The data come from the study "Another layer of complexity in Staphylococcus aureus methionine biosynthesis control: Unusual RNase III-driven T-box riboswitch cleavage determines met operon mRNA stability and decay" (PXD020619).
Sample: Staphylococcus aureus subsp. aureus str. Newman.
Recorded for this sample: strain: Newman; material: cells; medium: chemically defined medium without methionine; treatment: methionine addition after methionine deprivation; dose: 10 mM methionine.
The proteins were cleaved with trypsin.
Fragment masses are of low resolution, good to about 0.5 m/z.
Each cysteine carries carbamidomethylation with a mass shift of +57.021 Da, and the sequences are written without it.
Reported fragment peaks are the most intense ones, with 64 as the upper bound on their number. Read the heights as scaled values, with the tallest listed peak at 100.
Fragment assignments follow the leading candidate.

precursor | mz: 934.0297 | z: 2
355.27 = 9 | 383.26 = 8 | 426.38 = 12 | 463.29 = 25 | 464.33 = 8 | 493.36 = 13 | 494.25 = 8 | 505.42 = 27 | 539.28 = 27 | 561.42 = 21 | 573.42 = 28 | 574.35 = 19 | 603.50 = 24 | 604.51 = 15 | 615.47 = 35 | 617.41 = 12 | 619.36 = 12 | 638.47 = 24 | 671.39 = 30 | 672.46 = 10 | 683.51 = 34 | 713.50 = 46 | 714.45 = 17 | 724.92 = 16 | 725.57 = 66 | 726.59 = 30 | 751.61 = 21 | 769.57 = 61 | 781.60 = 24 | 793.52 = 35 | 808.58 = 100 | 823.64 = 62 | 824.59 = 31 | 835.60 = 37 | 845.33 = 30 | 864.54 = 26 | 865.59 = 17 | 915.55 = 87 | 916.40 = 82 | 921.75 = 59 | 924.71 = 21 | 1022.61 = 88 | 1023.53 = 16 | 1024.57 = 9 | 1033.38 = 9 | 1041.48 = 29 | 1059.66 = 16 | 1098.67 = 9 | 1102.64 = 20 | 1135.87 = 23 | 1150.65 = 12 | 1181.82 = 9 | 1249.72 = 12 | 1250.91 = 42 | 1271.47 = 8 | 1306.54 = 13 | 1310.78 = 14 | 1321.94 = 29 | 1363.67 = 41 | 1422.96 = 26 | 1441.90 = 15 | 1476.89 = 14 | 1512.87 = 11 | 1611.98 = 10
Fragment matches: 355.27 [y3 +VAR[+10.0083]] | 426.38 [y4 +A] | 539.28 [y5 +L] | 638.47 [y6 +V] | 751.61 [y7 +L] | 808.58 [y8 +G] | 921.75 [y9 +I] | 1022.61 [y10 +T] | 1135.87 [y11 +L] | 1250.91 [y12 +D] | 1321.94 [y13 +A] | 1422.96 [y14 +T] | 617.41 [b7] | 845.33 [b9 +DL] | 1059.66 [b11 +TI] | 1441.90 [b15] | 1512.87 [b16 +A] | 1611.98 [b17 +V] | 1476.89 [y15-NH3] | 1041.48 [b11-H2O] | 1098.67 [b12-H2O] | 1310.78 [b14-H2O] | 1023.53 [y10 13C]
Suggested sequence: ASTNATADLTIGLVLAVAR[+10.0083] [secure]
Mods: a heavy SILAC label on R19
Molecular formula: C74[13C]6H141N19[15N]4O27
Theoretical neutral mass: 1866.0450 Da
Precursor error: -0.1 ppm
Explained intensity: 36%
Bonds covered: 13 of 18
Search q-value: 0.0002
Species: Staphylococcus aureus